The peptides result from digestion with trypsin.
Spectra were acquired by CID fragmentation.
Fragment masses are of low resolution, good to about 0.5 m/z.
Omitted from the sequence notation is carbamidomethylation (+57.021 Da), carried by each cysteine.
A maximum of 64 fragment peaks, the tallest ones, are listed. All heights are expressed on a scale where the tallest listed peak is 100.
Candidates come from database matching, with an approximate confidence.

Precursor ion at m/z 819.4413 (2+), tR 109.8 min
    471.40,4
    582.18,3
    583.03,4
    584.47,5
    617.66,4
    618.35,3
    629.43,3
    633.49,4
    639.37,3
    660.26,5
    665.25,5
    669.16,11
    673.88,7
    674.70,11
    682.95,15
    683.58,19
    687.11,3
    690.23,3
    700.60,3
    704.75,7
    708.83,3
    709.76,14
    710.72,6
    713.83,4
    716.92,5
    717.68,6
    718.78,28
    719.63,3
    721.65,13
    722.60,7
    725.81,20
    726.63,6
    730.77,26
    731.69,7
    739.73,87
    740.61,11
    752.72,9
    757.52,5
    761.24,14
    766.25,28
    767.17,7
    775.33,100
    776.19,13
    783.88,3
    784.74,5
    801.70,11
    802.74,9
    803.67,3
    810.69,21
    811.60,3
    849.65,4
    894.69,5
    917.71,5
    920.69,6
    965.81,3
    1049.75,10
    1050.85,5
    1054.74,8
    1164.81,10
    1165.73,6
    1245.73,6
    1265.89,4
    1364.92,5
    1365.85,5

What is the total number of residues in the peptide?
15 residues long.

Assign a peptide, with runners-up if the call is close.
{"VLEELHKAEDSLLAA": "firm"}

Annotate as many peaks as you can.
471.40 (b4); 584.47 (b5); 682.95 (b12²⁺); 700.60 (y7-H2O); 721.65 (b6); 722.60 (b6 isotope); 739.73 (b13²⁺); 761.24 (y14-H2O²⁺); 775.33 (b14²⁺); 810.69 (precursor-H2O²⁺); 849.65 (b7); 917.71 (y9); 920.69 (b8); 1049.75 (b9); 1050.85 (b9 isotope); 1054.74 (y10); 1164.81 (b10); 1165.73 (b10 isotope); 1364.92 (b12)

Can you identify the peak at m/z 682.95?
The ion b12²⁺ gives the peak at m/z 682.95; it corresponds to the first 12 residues (VLEELHKAEDSL), charge 2+.

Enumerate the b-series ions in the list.
b4, b5, b6, b7, b8, b9, b10, b12, b13 and b14.

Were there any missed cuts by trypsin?
The sequence shows 1: after K7.

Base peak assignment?
mz=775.33; ion=b14²⁺; description=the first 14 residues (VLEELHKAEDSLLA), charge 2+